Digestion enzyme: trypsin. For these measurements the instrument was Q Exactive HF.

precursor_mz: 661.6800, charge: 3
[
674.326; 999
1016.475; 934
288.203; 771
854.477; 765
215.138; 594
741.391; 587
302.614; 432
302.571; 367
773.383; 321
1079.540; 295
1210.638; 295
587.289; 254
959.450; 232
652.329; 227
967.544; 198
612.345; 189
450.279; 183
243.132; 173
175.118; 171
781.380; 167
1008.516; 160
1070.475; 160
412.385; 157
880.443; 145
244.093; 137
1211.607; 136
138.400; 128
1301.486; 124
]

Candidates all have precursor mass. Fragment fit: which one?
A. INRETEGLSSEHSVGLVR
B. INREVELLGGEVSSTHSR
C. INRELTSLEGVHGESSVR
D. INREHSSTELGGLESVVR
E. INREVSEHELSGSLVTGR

B, peptide INREVELLGGEVSSTHSR. Compare the matched b and y ions: 1 for A, 11 for B, 1 for C, 1 for D and 2 for E.

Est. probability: 0.99
Identified fragments: 175.118 y1 | 587.289 y5 | 674.326 y6 | 773.383 y7 | 959.450 y9 | 1016.475 y10 | 612.345 b5 | 741.391 b6 | 854.477 b7 | 967.544 b8 | 1210.638 b11 | 215.138 int(EL-28) | 243.132 int(EL) | 244.093 int(GGE)